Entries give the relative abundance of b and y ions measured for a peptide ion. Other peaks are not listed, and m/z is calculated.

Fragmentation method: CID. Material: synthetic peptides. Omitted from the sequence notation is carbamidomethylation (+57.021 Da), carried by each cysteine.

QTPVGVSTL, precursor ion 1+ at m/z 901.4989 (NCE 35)
mass: 773.440 rel: 127 label: y8
mass: 770.404 rel: 962 label: b8
mass: 672.393 rel: 10000 label: y7
mass: 669.357 rel: 492 label: b7
mass: 582.325 rel: 1192 label: b6
mass: 575.340 rel: 49 label: y6
mass: 483.256 rel: 92 label: b5
mass: 476.271 rel: 541 label: y5
mass: 426.235 rel: 323 label: b4
mass: 419.250 rel: 61 label: y4
mass: 327.166 rel: 128 label: b3
mass: 320.182 rel: 69 label: y3

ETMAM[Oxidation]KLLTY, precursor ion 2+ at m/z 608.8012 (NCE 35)
mass: 1087.553 rel: 102 label: y9
mass: 1035.521 rel: 2062 label: b9
mass: 986.505 rel: 371 label: y8
mass: 934.474 rel: 1812 label: b8
mass: 855.464 rel: 364 label: y7
mass: 821.390 rel: 1633 label: b7
mass: 784.427 rel: 408 label: y6
mass: 708.305 rel: 302 label: b6
mass: 637.392 rel: 1245 label: y5
mass: 580.211 rel: 10000 label: b5
mass: 544.280 rel: 906 label: y9++
mass: 518.264 rel: 7744 label: b9++
mass: 509.297 rel: 5635 label: y4
mass: 493.756 rel: 1479 label: y8++
mass: 467.740 rel: 1548 label: b8++
mass: 433.175 rel: 353 label: b4
mass: 428.236 rel: 2102 label: y7++
mass: 411.198 rel: 648 label: b7++
mass: 396.213 rel: 473 label: y3
mass: 362.138 rel: 295 label: b3
mass: 319.200 rel: 345 label: y5++
mass: 283.129 rel: 2488 label: y2
mass: 231.098 rel: 260 label: b2
mass: 182.081 rel: 1274 label: y1

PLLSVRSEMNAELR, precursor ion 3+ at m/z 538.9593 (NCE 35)
mass: 1127.588 rel: 9 label: b10
mass: 1013.545 rel: 44 label: b9
mass: 949.441 rel: 54 label: y8
mass: 882.504 rel: 72 label: b8
mass: 862.409 rel: 41 label: y7
mass: 759.409 rel: 2195 label: y13++
mass: 753.462 rel: 21 label: b7
mass: 733.366 rel: 174 label: y6
mass: 720.879 rel: 98 label: b13++
mass: 702.867 rel: 10000 label: y12++
mass: 666.430 rel: 101 label: b6
mass: 664.337 rel: 472 label: b12++
mass: 646.325 rel: 2844 label: y11++
mass: 602.809 rel: 483 label: y10++
mass: 599.816 rel: 104 label: b11++
mass: 564.298 rel: 110 label: b10++
mass: 553.275 rel: 212 label: y9++
mass: 510.329 rel: 591 label: b5
mass: 507.276 rel: 263 label: b9++
mass: 488.283 rel: 184 label: y4
mass: 475.224 rel: 73 label: y8++
mass: 431.708 rel: 73 label: y7++
mass: 417.246 rel: 121 label: y3
mass: 411.260 rel: 151 label: b4
mass: 377.235 rel: 15 label: b7++
mass: 367.187 rel: 29 label: y6++
mass: 333.719 rel: 92 label: b6++
mass: 324.228 rel: 214 label: b3
mass: 301.666 rel: 21 label: y5++
mass: 288.203 rel: 645 label: y2
mass: 211.144 rel: 895 label: b2
mass: 209.126 rel: 16 label: y3++
mass: 175.119 rel: 122 label: y1

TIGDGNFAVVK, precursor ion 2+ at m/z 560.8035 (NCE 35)
mass: 1019.552 rel: 19 label: y10
mass: 974.494 rel: 165 label: b10
mass: 906.468 rel: 10000 label: y9
mass: 875.426 rel: 206 label: b9
mass: 849.446 rel: 309 label: y8
mass: 776.357 rel: 67 label: b8
mass: 734.420 rel: 620 label: y7
mass: 705.320 rel: 43 label: b7
mass: 677.398 rel: 95 label: y6
mass: 563.355 rel: 1 label: y5
mass: 510.280 rel: 288 label: y10++
mass: 453.738 rel: 95 label: y9++
mass: 444.209 rel: 42 label: b5
mass: 425.227 rel: 11 label: y8++
mass: 416.287 rel: 152 label: y4
mass: 387.187 rel: 258 label: b4
mass: 345.250 rel: 134 label: y3
mass: 339.203 rel: 9 label: y6++
mass: 282.181 rel: 5 label: y5++
mass: 272.160 rel: 111 label: b3
mass: 246.181 rel: 268 label: y2
mass: 215.139 rel: 1492 label: b2

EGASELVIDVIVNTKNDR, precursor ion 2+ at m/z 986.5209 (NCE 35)
mass: 1842.992 rel: 146 label: y17
mass: 1797.923 rel: 1089 label: b17
mass: 1714.933 rel: 87 label: y15
mass: 1682.896 rel: 81 label: b16
mass: 1627.901 rel: 195 label: y14
mass: 1568.853 rel: 190 label: b15
mass: 1498.859 rel: 965 label: y13
mass: 1440.758 rel: 291 label: b14
mass: 1385.775 rel: 4331 label: y12
mass: 1339.710 rel: 261 label: b13
mass: 1286.706 rel: 10000 label: y11
mass: 1225.667 rel: 529 label: b12
mass: 1173.622 rel: 8486 label: y10
mass: 1126.599 rel: 1246 label: b11
mass: 1058.595 rel: 6479 label: y9
mass: 1013.515 rel: 1740 label: b10
mass: 959.527 rel: 7065 label: y8
mass: 922.000 rel: 8926 label: y17++
mass: 914.447 rel: 2234 label: b9
mass: 899.465 rel: 456 label: b17++
mass: 893.489 rel: 472 label: y16++
mass: 857.970 rel: 1451 label: y15++
mass: 846.443 rel: 5786 label: y7
mass: 841.952 rel: 172 label: b16++
mass: 814.454 rel: 538 label: y14++
mass: 799.420 rel: 1356 label: b8
mass: 749.933 rel: 691 label: y13++
mass: 747.374 rel: 5264 label: y6
mass: 693.391 rel: 361 label: y12++
mass: 686.336 rel: 1931 label: b7
mass: 643.857 rel: 457 label: y11++
mass: 633.331 rel: 1536 label: y5
mass: 587.315 rel: 863 label: y10++
mass: 587.267 rel: 863 label: b6
mass: 532.284 rel: 738 label: y4
mass: 474.183 rel: 331 label: b5
mass: 404.189 rel: 698 label: y3
mass: 345.140 rel: 51 label: b4
mass: 290.146 rel: 88 label: y2

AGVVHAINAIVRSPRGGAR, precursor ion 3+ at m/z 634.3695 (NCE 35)
mass: 1288.748 rel: 65 label: b13
mass: 1201.716 rel: 162 label: b12
mass: 1068.638 rel: 72 label: y10
mass: 1045.615 rel: 100 label: b11
mass: 955.554 rel: 70 label: y9
mass: 946.547 rel: 242 label: b10
mass: 915.532 rel: 251 label: y18++
mass: 863.995 rel: 2857 label: b18++
mass: 856.486 rel: 365 label: y8
mass: 837.487 rel: 3904 label: y16++
mass: 833.463 rel: 934 label: b9
mass: 828.476 rel: 3774 label: b17++
mass: 787.953 rel: 10000 label: y15++
mass: 771.455 rel: 2032 label: b15++
mass: 762.426 rel: 1043 label: b8
mass: 719.423 rel: 7617 label: y14++
mass: 700.385 rel: 1271 label: y7
mass: 693.404 rel: 657 label: b14++
mass: 683.905 rel: 2778 label: y13++
mass: 648.383 rel: 814 label: b7
mass: 644.878 rel: 580 label: b13++
mass: 613.353 rel: 7959 label: y6
mass: 601.362 rel: 1281 label: b12++
mass: 570.341 rel: 9565 label: y11++
mass: 535.299 rel: 2600 label: b6
mass: 523.311 rel: 726 label: b11++
mass: 516.300 rel: 449 label: y5
mass: 478.281 rel: 248 label: y9++
mass: 473.777 rel: 1291 label: b10++
mass: 464.262 rel: 1919 label: b5
mass: 428.747 rel: 209 label: y8++
mass: 417.235 rel: 159 label: b9++
mass: 360.199 rel: 680 label: y4
mass: 350.696 rel: 598 label: y7++
mass: 327.203 rel: 374 label: b4
mass: 307.180 rel: 192 label: y6++
mass: 303.178 rel: 98 label: y3
mass: 268.153 rel: 167 label: b6++
mass: 246.156 rel: 127 label: y2
mass: 228.134 rel: 1141 label: b3

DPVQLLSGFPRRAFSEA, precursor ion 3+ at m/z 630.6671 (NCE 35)
mass: 1224.612 rel: 3 label: y11
mass: 1137.580 rel: 1 label: y10
mass: 1080.558 rel: 4 label: y9
mass: 1054.557 rel: 5 label: b10
mass: 957.504 rel: 85 label: b9
mass: 933.490 rel: 11 label: y8
mass: 900.973 rel: 183 label: b16++
mass: 887.984 rel: 75 label: y16++
mass: 839.457 rel: 5669 label: y15++
mass: 836.452 rel: 135 label: b15++
mass: 836.437 rel: 135 label: y7
mass: 810.436 rel: 164 label: b8
mass: 789.923 rel: 10000 label: y14++
mass: 753.414 rel: 334 label: b7
mass: 725.894 rel: 6143 label: y13++
mass: 719.402 rel: 41 label: b13++
mass: 680.336 rel: 111 label: y6
mass: 669.352 rel: 4219 label: y12++
mass: 666.382 rel: 648 label: b6
mass: 612.810 rel: 1787 label: y11++
mass: 605.833 rel: 76 label: b11++
mass: 569.294 rel: 1100 label: y10++
mass: 553.298 rel: 1240 label: b5
mass: 540.783 rel: 368 label: y9++
mass: 524.235 rel: 62 label: y5
mass: 453.198 rel: 36 label: y4
mass: 440.214 rel: 1032 label: b4
mass: 312.155 rel: 1312 label: b3
mass: 306.130 rel: 14 label: y3
mass: 219.098 rel: 15 label: y2
mass: 213.087 rel: 320 label: b2

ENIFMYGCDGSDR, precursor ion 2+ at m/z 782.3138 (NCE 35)
mass: 1434.578 rel: 4 label: y12
mass: 1389.509 rel: 348 label: b12
mass: 1320.535 rel: 598 label: y11
mass: 1274.482 rel: 144 label: b11
mass: 1207.451 rel: 4866 label: y10
mass: 1187.450 rel: 161 label: b10
mass: 1130.428 rel: 494 label: b9
mass: 1060.382 rel: 6118 label: y9
mass: 1015.401 rel: 401 label: b8
mass: 929.342 rel: 9683 label: y8
mass: 855.371 rel: 431 label: b7
mass: 798.349 rel: 1438 label: b6
mass: 766.278 rel: 10000 label: y7
mass: 709.257 rel: 1327 label: y6
mass: 660.771 rel: 1158 label: y11++
mass: 635.286 rel: 1815 label: b5
mass: 604.229 rel: 1105 label: y10++
mass: 549.226 rel: 986 label: y5
mass: 504.245 rel: 956 label: b4
mass: 465.175 rel: 81 label: y8++
mass: 434.199 rel: 966 label: y4
mass: 377.178 rel: 191 label: y3
mass: 357.177 rel: 1135 label: b3
mass: 290.146 rel: 144 label: y2
mass: 244.093 rel: 381 label: b2

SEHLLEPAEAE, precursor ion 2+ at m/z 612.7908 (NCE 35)
mass: 1077.521 rel: 2482 label: b10
mass: 1008.500 rel: 257 label: y9
mass: 1006.484 rel: 6411 label: b9
mass: 877.441 rel: 1521 label: b8
mass: 871.441 rel: 71 label: y8
mass: 806.404 rel: 138 label: b7
mass: 758.357 rel: 229 label: y7
mass: 709.352 rel: 9863 label: b6
mass: 645.273 rel: 2031 label: y6
mass: 580.309 rel: 2568 label: b5
mass: 569.275 rel: 67 label: y10++
mass: 539.264 rel: 10000 label: b10++
mass: 516.230 rel: 9224 label: y5
mass: 504.753 rel: 154 label: y9++
mass: 503.746 rel: 1847 label: b9++
mass: 467.225 rel: 416 label: b4
mass: 439.224 rel: 209 label: b8++
mass: 419.177 rel: 87 label: y4
mass: 355.179 rel: 47 label: b6++
mass: 354.141 rel: 78 label: b3
mass: 348.140 rel: 486 label: y3
mass: 219.098 rel: 2189 label: y2
mass: 217.082 rel: 62 label: b2

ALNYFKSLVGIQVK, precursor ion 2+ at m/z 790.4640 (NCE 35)
mass: 1508.884 rel: 41 label: y13
mass: 1433.815 rel: 1213 label: b13
mass: 1395.799 rel: 425 label: y12
mass: 1334.747 rel: 1906 label: b12
mass: 1281.757 rel: 1229 label: y11
mass: 1206.688 rel: 2993 label: b11
mass: 1118.693 rel: 5640 label: y10
mass: 1093.604 rel: 1534 label: b10
mass: 1036.583 rel: 4033 label: b9
mass: 971.625 rel: 6787 label: y9
mass: 937.514 rel: 1484 label: b8
mass: 843.530 rel: 10000 label: y8
mass: 824.430 rel: 799 label: b7
mass: 756.498 rel: 2625 label: y7
mass: 754.945 rel: 993 label: y13++
mass: 737.398 rel: 885 label: b6
mass: 717.411 rel: 1043 label: b13++
mass: 698.403 rel: 3689 label: y12++
mass: 667.877 rel: 848 label: b12++
mass: 643.414 rel: 3923 label: y6
mass: 641.382 rel: 1685 label: y11++
mass: 609.303 rel: 2095 label: b5
mass: 603.848 rel: 218 label: b11++
mass: 559.850 rel: 728 label: y10++
mass: 547.306 rel: 268 label: b10++
mass: 544.345 rel: 6206 label: y5
mass: 487.324 rel: 1245 label: y4
mass: 486.316 rel: 338 label: y9++
mass: 469.261 rel: 103 label: b8++
mass: 462.235 rel: 1616 label: b4
mass: 422.269 rel: 17 label: y8++
mass: 374.240 rel: 1558 label: y3
mass: 299.171 rel: 1992 label: b3
mass: 246.181 rel: 576 label: y2

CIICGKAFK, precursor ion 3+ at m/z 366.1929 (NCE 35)
mass: 823.449 rel: 21 label: y7
mass: 803.390 rel: 82 label: b7
mass: 732.353 rel: 20 label: b6
mass: 710.365 rel: 392 label: y6
mass: 604.258 rel: 53 label: b5
mass: 550.335 rel: 609 label: y5
mass: 547.237 rel: 42 label: b4
mass: 493.313 rel: 414 label: y4
mass: 475.733 rel: 602 label: b8++
mass: 468.770 rel: 1813 label: y8++
mass: 412.228 rel: 10000 label: y7++
mass: 402.199 rel: 103 label: b7++
mass: 387.206 rel: 153 label: b3
mass: 365.218 rel: 29 label: y3
mass: 355.686 rel: 2554 label: y6++
mass: 294.181 rel: 119 label: y2
mass: 275.671 rel: 392 label: y5++
mass: 274.122 rel: 1191 label: b2
mass: 247.160 rel: 496 label: y4++
mass: 183.113 rel: 239 label: y3++
mass: 147.113 rel: 277 label: y1

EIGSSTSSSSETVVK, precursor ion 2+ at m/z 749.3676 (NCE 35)
mass: 1368.685 rel: 13 label: y14
mass: 1351.622 rel: 607 label: b14
mass: 1255.601 rel: 4185 label: y13
mass: 1252.554 rel: 571 label: b13
mass: 1198.580 rel: 1191 label: y12
mass: 1153.485 rel: 275 label: b12
mass: 1111.548 rel: 4668 label: y11
mass: 1052.438 rel: 323 label: b11
mass: 1024.516 rel: 5811 label: y10
mass: 923.468 rel: 10000 label: y9
mass: 923.395 rel: 10000 label: b10
mass: 836.436 rel: 7119 label: y8
mass: 836.363 rel: 7119 label: b9
mass: 749.404 rel: 13 label: y7
mass: 749.331 rel: 13 label: b8
mass: 684.846 rel: 549 label: y14++
mass: 662.372 rel: 3406 label: y6
mass: 662.299 rel: 3406 label: b7
mass: 628.304 rel: 2135 label: y13++
mass: 599.794 rel: 224 label: y12++
mass: 575.340 rel: 1562 label: y5
mass: 575.267 rel: 1562 label: b6
mass: 556.278 rel: 165 label: y11++
mass: 512.761 rel: 167 label: y10++
mass: 474.219 rel: 359 label: b5
mass: 462.238 rel: 83 label: y9++
mass: 446.297 rel: 1929 label: y4
mass: 387.187 rel: 556 label: b4
mass: 375.206 rel: 52 label: y7++
mass: 345.250 rel: 762 label: y3
mass: 300.155 rel: 209 label: b3
mass: 246.181 rel: 1208 label: y2
mass: 243.134 rel: 424 label: b2

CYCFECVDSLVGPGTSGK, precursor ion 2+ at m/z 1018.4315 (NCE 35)
mass: 1889.750 rel: 309 label: b17
mass: 1832.729 rel: 194 label: b16
mass: 1745.697 rel: 227 label: b15
mass: 1712.762 rel: 121 label: y16
mass: 1644.649 rel: 450 label: b14
mass: 1587.628 rel: 227 label: b13
mass: 1552.731 rel: 10000 label: y15
mass: 1490.575 rel: 1497 label: b12
mass: 1433.553 rel: 4919 label: b11
mass: 1405.663 rel: 1320 label: y14
mass: 1334.485 rel: 899 label: b10
mass: 1276.620 rel: 2778 label: y13
mass: 1221.401 rel: 2401 label: b9
mass: 1134.369 rel: 1566 label: b8
mass: 1116.589 rel: 1401 label: y12
mass: 938.416 rel: 278 label: y17++
mass: 920.274 rel: 1288 label: b6
mass: 902.494 rel: 2688 label: y10
mass: 815.462 rel: 1443 label: y9
mass: 760.243 rel: 1026 label: b5
mass: 703.335 rel: 563 label: y14++
mass: 702.378 rel: 2396 label: y8
mass: 638.814 rel: 386 label: y13++
mass: 603.310 rel: 9097 label: y7
mass: 546.288 rel: 2405 label: y6
mass: 509.264 rel: 250 label: y11++
mass: 484.132 rel: 1157 label: b3
mass: 451.751 rel: 327 label: y10++
mass: 449.235 rel: 211 label: y5
mass: 408.235 rel: 432 label: y9++
mass: 392.214 rel: 522 label: y4
mass: 324.101 rel: 401 label: b2